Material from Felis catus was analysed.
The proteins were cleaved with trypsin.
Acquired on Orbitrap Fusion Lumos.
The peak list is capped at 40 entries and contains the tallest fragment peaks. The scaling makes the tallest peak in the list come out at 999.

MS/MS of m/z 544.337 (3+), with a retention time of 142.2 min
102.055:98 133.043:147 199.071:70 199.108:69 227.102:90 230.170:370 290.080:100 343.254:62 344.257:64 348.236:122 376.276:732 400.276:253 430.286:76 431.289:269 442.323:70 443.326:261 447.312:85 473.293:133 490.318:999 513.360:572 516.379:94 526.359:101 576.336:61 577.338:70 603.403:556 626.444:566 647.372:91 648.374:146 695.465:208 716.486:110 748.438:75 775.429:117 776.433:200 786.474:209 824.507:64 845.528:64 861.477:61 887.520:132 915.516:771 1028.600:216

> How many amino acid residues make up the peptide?
Its length is 10 residues.

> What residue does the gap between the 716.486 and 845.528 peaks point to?
The gap equals 129.042 and corresponds to glutamate (E), which has a residue mass of 129.043.

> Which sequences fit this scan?
[TMT6plex]-GIILC[Carbamidomethyl]ELINK[TMT6plex] (99%)

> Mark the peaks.
490.318  y2
915.516  b6
376.276  y1
513.360  b3
626.444  b4
603.403  y3
230.170  cleaved tag
400.276  b2
1028.600  b7
786.474  b5
133.043  imm. C(cam)
473.293  y2-NH3
887.520  a6
716.486  y4
290.080  int(C[Carbamidomethyl]E)
102.055  imm. E
845.528  y5

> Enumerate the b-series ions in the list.
b2, b3, b4, b5, b6 and b7.